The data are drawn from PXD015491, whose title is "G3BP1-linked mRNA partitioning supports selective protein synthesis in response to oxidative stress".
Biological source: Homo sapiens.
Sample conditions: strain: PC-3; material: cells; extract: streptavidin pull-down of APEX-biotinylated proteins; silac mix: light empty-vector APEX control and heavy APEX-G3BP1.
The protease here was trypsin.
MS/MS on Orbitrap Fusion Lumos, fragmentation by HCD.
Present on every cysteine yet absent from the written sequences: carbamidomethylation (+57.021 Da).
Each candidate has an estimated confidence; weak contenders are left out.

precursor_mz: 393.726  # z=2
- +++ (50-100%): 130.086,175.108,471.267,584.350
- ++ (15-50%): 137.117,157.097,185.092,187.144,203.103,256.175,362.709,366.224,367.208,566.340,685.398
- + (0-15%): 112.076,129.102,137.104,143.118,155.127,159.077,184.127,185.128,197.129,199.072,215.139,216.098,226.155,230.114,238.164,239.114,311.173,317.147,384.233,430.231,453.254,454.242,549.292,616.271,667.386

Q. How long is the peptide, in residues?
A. The peptide is 7 residues long.

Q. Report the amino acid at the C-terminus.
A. Lysine, i.e. K.

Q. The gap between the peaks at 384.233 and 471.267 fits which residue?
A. Here the gap is 87.034, a match for serine (S) with its residue mass of 87.032.

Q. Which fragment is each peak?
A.
ion	m/z
y1 +K[Label:13C(6)15N(2)]	155.127
y2 +T	256.175
y3 +Q	384.233
y4 +S	471.267
y5 +L	584.350
y6 +T	685.398
b2 +TT	203.103
y1-18	137.117
y2-18	238.164
y3-18	366.224
y3-17	367.208
y4-18	453.254
y4-17	454.242
y5-18	566.340
y6-18	667.386
b2-18	185.092
a2	175.108
internal-TL-28	187.144
internal-TL-18	197.129
internal-TL	215.139
internal-SQ	216.098
internal-QT	230.114
internal-SQT	317.147
internal-TLSQ	430.231

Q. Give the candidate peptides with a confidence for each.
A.
#1 TTLSQTK[Label:13C(6)15N(2)] [very strong, 99%]

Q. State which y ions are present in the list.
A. y1, y2, y3, y4, y5 and y6.

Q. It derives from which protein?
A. Unconventional myosin-Ib (MYO1B, O43795), residues 1080 to 1086.